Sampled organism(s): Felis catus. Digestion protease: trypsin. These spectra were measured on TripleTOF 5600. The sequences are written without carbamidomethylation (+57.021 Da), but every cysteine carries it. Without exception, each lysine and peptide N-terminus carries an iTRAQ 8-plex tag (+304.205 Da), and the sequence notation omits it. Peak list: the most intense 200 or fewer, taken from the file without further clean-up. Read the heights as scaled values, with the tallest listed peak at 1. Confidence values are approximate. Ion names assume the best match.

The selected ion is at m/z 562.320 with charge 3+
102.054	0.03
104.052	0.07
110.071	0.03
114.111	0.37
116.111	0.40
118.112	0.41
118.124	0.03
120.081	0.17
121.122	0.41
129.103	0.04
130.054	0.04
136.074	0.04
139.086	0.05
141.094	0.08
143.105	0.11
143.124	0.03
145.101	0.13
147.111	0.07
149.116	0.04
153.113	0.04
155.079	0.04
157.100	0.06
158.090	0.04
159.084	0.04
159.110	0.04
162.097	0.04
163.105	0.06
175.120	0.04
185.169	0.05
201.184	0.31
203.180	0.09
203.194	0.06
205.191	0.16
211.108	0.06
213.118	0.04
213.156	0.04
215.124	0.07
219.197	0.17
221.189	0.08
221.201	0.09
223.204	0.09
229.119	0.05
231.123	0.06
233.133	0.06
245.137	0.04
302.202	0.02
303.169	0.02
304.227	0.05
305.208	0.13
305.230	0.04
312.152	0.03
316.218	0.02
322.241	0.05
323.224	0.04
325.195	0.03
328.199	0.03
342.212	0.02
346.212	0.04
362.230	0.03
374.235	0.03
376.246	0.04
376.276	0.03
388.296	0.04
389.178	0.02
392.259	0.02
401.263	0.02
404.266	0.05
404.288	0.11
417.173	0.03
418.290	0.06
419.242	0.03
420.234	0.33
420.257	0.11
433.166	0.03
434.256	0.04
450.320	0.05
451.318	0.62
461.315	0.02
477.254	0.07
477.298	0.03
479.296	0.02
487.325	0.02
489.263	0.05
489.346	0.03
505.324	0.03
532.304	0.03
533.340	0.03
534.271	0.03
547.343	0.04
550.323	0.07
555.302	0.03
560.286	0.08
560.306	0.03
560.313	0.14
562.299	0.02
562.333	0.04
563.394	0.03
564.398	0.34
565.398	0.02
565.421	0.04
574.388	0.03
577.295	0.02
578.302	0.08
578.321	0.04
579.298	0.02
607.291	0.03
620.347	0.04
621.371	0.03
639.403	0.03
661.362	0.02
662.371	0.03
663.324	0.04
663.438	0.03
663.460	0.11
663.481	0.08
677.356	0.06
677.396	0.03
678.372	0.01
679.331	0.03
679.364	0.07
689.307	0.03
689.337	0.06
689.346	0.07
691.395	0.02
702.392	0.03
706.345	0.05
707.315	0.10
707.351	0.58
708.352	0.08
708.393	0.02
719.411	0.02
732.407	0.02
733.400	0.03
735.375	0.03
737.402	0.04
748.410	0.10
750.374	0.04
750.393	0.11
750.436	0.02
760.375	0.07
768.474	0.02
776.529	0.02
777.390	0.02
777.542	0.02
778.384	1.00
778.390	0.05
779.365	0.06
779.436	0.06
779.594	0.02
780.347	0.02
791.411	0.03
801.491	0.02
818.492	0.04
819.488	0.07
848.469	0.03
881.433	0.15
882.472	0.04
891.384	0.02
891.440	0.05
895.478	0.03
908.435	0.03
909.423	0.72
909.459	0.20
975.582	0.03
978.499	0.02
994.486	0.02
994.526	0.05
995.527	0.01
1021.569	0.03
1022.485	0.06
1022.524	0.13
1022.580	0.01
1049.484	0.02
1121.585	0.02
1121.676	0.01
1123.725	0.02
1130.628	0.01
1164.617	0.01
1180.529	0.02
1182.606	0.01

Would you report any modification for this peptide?
None to report.

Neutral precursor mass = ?
Neutral mass: 1683.938 Da; formula: (m/z − 1.00728) × 3.

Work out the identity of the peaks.
mz,ion
451.318,y1
564.398,y2
663.481,y3
420.234,b1
477.254,b2
578.302,b3
707.351,b4
778.390,b5
909.423,b6
1022.524,b7
1121.585,b8
560.306,b3-H2O
689.337,b4-H2O
760.375,b5-H2O
550.323,a3
750.393,a5
881.433,a6
102.054,Imm-E
104.052,Imm-M
114.111,tag reporter
116.111,tag reporter
118.112,tag reporter
121.122,tag reporter
565.398,y2 M+1
708.352,b4 M+1

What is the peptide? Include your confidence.
DGTEAMLVLK (0.90)